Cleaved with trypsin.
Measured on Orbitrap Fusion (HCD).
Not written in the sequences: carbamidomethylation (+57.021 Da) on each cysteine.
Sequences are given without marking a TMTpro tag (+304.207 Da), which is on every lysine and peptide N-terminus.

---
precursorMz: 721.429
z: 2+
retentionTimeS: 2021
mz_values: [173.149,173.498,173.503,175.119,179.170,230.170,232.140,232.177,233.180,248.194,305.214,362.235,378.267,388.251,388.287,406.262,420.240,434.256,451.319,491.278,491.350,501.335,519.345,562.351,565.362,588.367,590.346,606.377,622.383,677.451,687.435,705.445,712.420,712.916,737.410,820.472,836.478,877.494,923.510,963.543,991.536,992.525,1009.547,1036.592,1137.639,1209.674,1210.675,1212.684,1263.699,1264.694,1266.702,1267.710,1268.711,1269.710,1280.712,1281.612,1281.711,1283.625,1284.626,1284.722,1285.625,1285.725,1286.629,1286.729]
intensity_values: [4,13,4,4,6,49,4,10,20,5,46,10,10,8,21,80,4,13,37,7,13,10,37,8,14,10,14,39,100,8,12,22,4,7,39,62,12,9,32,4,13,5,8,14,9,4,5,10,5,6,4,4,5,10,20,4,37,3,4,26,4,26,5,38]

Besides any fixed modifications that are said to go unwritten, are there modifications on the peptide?
No reportable modification.

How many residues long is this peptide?
It has 8 residues.

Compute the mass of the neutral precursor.
(m/z − 1.00728) × 2 = 1440.843 Da.

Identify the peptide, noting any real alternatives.
TISVDGNK
Probability correct: 99%

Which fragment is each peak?
451.319  y1
565.362  y2
622.383  y3
737.410  y4
836.478  y5
923.510  y6
1036.592  y7
406.262  b1
519.345  b2
606.377  b3
705.445  b4
820.472  b5
877.494  b6
991.536  b7
501.335  b2-H2O
588.367  b3-H2O
687.435  b4-H2O
378.267  a1
491.350  a2
677.451  a4
963.543  a7
712.420  p-H2O++
712.916  p-NH3++
305.214  whole tag